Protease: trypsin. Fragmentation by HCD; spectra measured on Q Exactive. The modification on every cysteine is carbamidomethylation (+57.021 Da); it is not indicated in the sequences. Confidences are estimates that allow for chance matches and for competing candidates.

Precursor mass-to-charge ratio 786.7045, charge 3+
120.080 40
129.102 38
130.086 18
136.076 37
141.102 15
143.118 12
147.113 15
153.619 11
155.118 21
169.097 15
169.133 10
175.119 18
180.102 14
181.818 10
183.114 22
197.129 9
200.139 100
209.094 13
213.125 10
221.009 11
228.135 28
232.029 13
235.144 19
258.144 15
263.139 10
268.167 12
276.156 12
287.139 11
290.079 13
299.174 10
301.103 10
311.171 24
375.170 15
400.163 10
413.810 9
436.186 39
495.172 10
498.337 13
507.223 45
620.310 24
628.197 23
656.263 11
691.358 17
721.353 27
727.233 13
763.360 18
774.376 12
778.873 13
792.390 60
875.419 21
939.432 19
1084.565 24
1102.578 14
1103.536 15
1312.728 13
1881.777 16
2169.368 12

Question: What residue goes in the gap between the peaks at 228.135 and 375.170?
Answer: The gap comes to 147.035. The residue that fits is methionine (M) with oxidation, residue mass 147.035.

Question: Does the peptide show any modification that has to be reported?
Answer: Yes. Modification(s): oxidation on M3 and oxidation on M14.

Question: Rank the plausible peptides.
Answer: NLM(ox)MTRPAFGGNLM(ox)ATIACEK 95% / NLMM(ox)TRPAFGGNLM(ox)ATIACEK 5%
Localization is not certain.

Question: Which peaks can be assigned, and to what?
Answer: a2 = 200.139; y7 = 792.390; y4 = 507.223; imm. F = 120.080; y3 = 436.186; y1-H2O = 129.102; b2 = 228.135; y6 = 721.353; b3-CH4SO = 311.171; y5 = 620.310; y8 = 939.432; b6 = 763.360; y1-NH3 = 130.086; y1 = 147.113; y2-H2O = 258.144; b3 = 375.170; int PA = 169.097; int PA-CO = 141.102; int CE = 290.079; y7-H2O = 774.376; y2 = 276.156